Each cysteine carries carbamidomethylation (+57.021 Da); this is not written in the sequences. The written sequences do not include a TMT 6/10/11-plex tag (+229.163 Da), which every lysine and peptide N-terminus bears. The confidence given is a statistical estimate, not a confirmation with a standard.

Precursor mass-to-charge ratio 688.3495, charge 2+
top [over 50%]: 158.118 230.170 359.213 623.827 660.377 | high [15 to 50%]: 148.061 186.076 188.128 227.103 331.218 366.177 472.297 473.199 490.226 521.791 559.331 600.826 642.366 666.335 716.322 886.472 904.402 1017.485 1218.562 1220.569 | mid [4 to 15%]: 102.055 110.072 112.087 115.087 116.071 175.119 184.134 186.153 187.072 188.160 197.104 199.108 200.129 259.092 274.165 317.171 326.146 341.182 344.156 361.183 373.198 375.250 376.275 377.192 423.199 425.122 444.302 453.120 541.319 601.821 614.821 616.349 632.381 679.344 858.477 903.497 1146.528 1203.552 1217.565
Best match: ELSTPERGEE
How sure: 0.99
Mods: only the fixed ones
Theoretical neutral mass: 1374.6830 Da
Mass error: +1.1 ppm
Bond coverage: 7 of 9
Source protein: Testis-expressed protein 264 homolog (Tex264, E9Q137)
Protein positions: 300-309
Species: Mus musculus
Observed mass: 1374.684 Da
Peaks accounted for: 102.06 Imm-E; 112.09 Imm-R-NH3; 148.06 y1+; 187.07 int(GE); 199.11 int(TP); 227.10 int(PE); 230.17 cleaved tag; 259.09 y2-H2O+; 331.22 a1+; 359.21 b1+; 444.30 a2+; 472.30 b2+; 473.20 y4-NH3+; 490.23 y4+; 521.79 b7++; 541.32 b3-H2O+; 559.33 b3+; 614.82 b9++; 632.38 a4+; 642.37 b4-H2O+; 660.38 b4+; 679.34 p-H2O++; 716.32 y6+; 858.48 a6+; 886.47 b6+; 904.40 y8+; 1017.49 y9+

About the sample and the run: The sample comes from Mus musculus. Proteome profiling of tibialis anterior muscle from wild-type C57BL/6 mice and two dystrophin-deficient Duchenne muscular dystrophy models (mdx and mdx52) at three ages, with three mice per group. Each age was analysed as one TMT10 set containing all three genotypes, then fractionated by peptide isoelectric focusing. The peptides come from proteins digested with trypsin. The instrument in this experiment was Q Exactive; ions were fragmented by HCD.